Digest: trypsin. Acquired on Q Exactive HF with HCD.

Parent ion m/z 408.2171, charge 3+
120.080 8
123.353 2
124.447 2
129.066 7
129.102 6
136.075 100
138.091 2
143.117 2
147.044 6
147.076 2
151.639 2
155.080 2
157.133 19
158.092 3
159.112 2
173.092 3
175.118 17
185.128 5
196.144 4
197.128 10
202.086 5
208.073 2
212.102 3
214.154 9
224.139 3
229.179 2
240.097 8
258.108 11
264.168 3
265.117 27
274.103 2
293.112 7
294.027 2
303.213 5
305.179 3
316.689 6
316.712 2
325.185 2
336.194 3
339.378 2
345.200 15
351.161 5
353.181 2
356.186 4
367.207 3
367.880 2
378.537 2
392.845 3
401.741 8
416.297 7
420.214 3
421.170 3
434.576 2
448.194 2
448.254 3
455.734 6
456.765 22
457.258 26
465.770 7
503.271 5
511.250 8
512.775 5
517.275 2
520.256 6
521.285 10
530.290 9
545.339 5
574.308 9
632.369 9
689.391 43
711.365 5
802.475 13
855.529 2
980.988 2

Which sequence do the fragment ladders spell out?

The precursor m/z of 408.2171 at charge 3+ translates to a neutral mass of 1221.629 Da.

The y ions, taken from the C-terminus, build up from water plus a proton (19.018):
y1 175.118: +156.100 = R
y2 303.213: +128.095 = K
y3 416.297: +113.084 = L/I
y4 545.339: +129.042 = E
y5 632.369: +87.030 = S
y6 689.391: +57.022 = G
y7 802.475: +113.084 = L/I
Spacing between the final y ion and MH+: 420.16 = unidentified residues

b series, N-terminal end first, starting from the mass of a proton (1.007):
b2 293.112: +292.105 = possibly E + Y (order not shown)
b3 421.170: +128.058 = Q

Putting the steps together: [292.105]QLGSELKR. This is not a full sequence. Any L could be I.

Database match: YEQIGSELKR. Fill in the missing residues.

292.105 Da is YE, whose residues add up to 292.106.
Its calculated mass is 1221.635 Da, and the precursor gives 1221.629.

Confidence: 0.99
Peak labels: Imm-Y 136.075, y1-NH3 158.092, y1 175.118, int. EQ-H2O 240.097, int. EQ 258.108, y4-H2O++ 264.168, a2 265.117, int. GSE 274.103, b2 293.112, y2 303.213, y5++ 316.689, y6-H2O++ 336.194, y6++ 345.200, y7++ 401.741, y3 416.297, b3 421.170, y8-H2O++ 456.765, y8-NH3++ 457.258, y8++ 465.770, y9-H2O++ 521.285, y9++ 530.290, y4 545.339, y5 632.369, y6 689.391, y7 802.475